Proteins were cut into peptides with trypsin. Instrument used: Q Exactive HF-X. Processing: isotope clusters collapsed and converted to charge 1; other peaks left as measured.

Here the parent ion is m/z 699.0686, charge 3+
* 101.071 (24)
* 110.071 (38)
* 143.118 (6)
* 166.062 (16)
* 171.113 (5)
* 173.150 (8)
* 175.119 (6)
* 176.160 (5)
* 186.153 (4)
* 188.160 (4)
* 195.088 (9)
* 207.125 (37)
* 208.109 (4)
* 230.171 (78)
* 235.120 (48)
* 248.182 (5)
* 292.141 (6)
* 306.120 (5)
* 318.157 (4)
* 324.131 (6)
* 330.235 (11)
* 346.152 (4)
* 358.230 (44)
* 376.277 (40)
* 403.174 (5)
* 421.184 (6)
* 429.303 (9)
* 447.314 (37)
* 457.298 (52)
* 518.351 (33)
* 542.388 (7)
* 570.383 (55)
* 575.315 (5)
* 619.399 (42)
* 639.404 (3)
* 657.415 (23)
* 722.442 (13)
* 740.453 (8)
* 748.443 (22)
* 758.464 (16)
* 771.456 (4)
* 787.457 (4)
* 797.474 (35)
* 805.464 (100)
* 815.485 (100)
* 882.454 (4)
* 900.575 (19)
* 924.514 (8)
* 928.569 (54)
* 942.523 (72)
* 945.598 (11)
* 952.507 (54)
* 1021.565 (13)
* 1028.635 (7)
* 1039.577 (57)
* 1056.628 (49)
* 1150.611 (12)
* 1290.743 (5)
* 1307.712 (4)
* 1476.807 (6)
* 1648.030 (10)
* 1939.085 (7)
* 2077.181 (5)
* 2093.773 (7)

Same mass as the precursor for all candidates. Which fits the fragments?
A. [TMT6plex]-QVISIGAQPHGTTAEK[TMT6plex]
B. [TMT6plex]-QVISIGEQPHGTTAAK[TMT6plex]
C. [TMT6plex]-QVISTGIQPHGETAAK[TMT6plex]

Result: C, [TMT6plex]-QVISTGIQPHGETAAK[TMT6plex]. Matched ions (b and y): 5 for A, 9 for B and 18 for C.

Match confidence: 99%
Fragment annotation:
imm. Q 101.071
imm. H 110.071
int. GI-28 143.118
int. GI 171.113
int. HG 195.088
int. PH-28 207.125
cleaved tag 230.171
int. PH 235.120
int. PHG 292.141
int. HGE-18 306.120
int. HGE 324.131
a1 330.235
b1 358.230
y1 376.277
int. PHGE 421.184
a2 429.303
y2 447.314
b2 457.298
y3 518.351
a3 542.388
b3 570.383
y9-18(2+) 575.315
y4 619.399
b4-18 639.404
b4 657.415
b5-18 740.453
y5 748.443
b5 758.464
y6-18 787.457
b6-18 797.474
y6 805.464
b6 815.485
a7 900.575
y7-18 924.514
b7 928.569
y7 942.523
y8-18 1021.565
a8 1028.635
y8 1039.577
b8 1056.628
y9-17 1150.611
b10 1290.743
b12 1476.807